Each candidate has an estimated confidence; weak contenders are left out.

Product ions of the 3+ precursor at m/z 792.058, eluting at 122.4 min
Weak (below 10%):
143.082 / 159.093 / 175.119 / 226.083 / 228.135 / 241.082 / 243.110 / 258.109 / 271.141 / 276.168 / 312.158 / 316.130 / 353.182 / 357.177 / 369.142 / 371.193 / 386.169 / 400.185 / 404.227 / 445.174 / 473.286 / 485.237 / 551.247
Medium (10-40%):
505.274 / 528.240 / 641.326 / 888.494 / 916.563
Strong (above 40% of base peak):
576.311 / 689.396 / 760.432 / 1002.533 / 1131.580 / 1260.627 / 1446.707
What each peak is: 175.119 -> y1+, 276.168 -> y2+, 404.227 -> y3+, 505.274 -> y4+, 576.311 -> y5+, 689.396 -> y6+, 760.432 -> y7+, 888.494 -> y8+, 1002.533 -> y9+, 1131.580 -> y10+, 1260.627 -> y11+, 1446.707 -> y12+, 143.082 -> b1+, 271.141 -> b2+, 400.185 -> b3+, 528.240 -> b4+, 641.326 -> b5+, 243.110 -> NQ internal, 258.109 -> QE internal, 316.130 -> WE internal, 353.182 -> EQL-H2O internal, 371.193 -> EQL internal, 386.169 -> QEQ internal, 445.174 -> WEE internal, 159.093 -> W immonium
Best candidate: (carb)-VQEQLSSLWEENQALATQTR
Confidence: 0.75
Could also be: another sequence or form (0.25)
Observed mass: 2373.152 Da

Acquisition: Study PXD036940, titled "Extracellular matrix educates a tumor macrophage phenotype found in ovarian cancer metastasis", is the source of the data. The sample was taken from Homo sapiens. The proteins had been digested by trypsin. MS used: Q Exactive.